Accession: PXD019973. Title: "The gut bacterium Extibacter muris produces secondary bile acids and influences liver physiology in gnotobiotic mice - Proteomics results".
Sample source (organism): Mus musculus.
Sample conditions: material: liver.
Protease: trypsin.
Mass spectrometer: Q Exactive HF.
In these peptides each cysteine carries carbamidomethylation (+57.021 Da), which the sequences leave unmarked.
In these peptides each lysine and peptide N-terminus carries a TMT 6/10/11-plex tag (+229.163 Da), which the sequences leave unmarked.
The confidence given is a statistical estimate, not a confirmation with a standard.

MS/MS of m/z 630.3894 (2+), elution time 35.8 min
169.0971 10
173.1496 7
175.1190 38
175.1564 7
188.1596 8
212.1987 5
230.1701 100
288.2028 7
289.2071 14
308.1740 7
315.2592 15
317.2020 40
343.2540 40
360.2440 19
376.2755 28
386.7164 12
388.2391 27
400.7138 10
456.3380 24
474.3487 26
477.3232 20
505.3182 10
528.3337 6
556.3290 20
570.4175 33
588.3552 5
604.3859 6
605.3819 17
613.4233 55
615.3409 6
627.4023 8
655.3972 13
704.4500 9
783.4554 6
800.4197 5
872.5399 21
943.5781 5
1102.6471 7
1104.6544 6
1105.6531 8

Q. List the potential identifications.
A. GTIGPAGTK, 95%

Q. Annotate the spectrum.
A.
230.1701,whole tag
360.2440,a2
376.2755,y1
388.2391,b2
477.3232,y2
588.3552,y4-NH3
605.3819,y4
627.4023,a5
655.3972,b5
783.4554,b7
872.5399,y7

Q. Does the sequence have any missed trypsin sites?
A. None.

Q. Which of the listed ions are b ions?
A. b2, b5 and b7.

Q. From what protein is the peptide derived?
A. Otolin-1 (Otol1, Q4ZJM7), residues 193 to 201.

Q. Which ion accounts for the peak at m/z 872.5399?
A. At m/z 872.5399 the ion is y7, which denotes the last 7 residues (IGPAGTK), charge 1+.